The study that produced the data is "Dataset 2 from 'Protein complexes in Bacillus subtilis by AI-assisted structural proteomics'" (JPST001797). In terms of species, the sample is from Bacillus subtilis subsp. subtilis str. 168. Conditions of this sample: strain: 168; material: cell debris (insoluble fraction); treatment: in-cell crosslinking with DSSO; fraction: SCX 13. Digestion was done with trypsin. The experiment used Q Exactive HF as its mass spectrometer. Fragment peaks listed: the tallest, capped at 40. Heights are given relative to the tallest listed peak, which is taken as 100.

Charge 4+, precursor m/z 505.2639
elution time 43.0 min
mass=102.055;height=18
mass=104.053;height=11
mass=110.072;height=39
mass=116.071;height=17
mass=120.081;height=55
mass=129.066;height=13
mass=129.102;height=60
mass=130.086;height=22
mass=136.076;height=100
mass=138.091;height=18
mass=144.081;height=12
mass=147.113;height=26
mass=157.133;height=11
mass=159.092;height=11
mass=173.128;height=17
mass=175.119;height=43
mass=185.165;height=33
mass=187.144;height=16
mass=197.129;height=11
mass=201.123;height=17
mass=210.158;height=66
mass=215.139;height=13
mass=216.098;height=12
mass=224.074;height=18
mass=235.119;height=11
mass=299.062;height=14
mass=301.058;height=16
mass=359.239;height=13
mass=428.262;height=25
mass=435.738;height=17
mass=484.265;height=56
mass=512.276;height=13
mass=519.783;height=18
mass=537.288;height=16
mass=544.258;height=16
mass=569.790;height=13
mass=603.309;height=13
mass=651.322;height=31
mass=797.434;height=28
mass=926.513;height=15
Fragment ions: 102.06 [imm(E)] | 104.05 [imm(M)] | 110.07 [imm(H)] | 136.08 [imm(Y)] | 175.12 [y1] | 435.74 [y8^2+] | 484.27 [y9^2+] | 519.78 [y10^2+] | 537.29 [y5]
Sequence: MTALESAYIAPPHVPHGAR (90%)
Calculated mass: 2017.0204 Da
Precursor error: +3.0 ppm
Matched intensity: 33%
Cleavages seen: 5 of 18
Protein: H2HPP isomerase (bacB, P39639)
Position in protein: 76-94
Protein's organism: Bacillus subtilis
Neutral mass: 2017.026 Da
Order not fixed by the main ion series: M1-I9, P12-V14, P15-A18